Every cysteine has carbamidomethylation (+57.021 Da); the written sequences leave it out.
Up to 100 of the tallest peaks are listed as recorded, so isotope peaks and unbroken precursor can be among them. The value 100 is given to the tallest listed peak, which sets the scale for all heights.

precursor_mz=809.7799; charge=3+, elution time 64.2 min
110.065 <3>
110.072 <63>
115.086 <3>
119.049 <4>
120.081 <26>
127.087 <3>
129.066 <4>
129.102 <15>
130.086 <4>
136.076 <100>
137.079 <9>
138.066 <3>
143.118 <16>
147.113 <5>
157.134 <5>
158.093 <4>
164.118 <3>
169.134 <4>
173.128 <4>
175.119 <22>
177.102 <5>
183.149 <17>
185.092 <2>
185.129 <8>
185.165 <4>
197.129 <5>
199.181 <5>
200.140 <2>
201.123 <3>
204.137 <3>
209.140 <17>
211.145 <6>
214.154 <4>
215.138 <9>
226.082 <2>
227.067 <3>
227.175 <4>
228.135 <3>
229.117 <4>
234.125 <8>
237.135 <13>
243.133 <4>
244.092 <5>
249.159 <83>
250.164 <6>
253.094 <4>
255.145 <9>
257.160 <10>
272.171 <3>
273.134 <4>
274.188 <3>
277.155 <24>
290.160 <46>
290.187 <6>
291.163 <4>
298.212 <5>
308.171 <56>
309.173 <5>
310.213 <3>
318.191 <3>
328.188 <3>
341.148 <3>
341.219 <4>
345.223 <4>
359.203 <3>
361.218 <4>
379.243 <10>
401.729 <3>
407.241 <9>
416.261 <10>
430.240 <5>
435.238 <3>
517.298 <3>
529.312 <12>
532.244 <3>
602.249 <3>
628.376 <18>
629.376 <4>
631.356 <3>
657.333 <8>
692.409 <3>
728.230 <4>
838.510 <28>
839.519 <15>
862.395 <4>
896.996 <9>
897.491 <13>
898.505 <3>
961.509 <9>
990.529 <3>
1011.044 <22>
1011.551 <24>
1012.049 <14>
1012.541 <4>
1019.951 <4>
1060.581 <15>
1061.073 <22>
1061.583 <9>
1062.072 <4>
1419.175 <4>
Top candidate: GLHVVEIREECGPLPIVVASPR
Match probability: 99%
Mods: only the fixed ones; Calculated mass: 2426.3104 Da; Mass error: +3.1 ppm; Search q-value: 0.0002; Protein's organism: Homo sapiens
Ion assignments: y1 175.119, y2 272.171, y3 359.203, y4 430.240, y5 529.312, y6 628.376, y8 838.510, y16^2 896.996, y17^2 961.509, y18^2 1011.044, y19^2 1060.581, b3 308.171, b4 407.241, b9^2 517.298, y1-NH3 158.093, y2-NH3 255.145, b3-H2O 290.160, b18-H2O^2 990.529, a2 143.118, a4 379.243, int. PIV 310.213, int. VVE 328.188, imm(H) 110.072, b3-H2O 13C 291.163, b3 13C 309.173, y6 13C 629.376, y8 13C 839.519, y16^2 13C 897.491, y18^2 13C 1011.551, y18^2 13C2 1012.049

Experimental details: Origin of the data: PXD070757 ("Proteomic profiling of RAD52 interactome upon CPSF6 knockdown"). Origin (species): Homo sapiens. Digestion enzyme: trypsin. These are HCD spectra acquired on Q Exactive.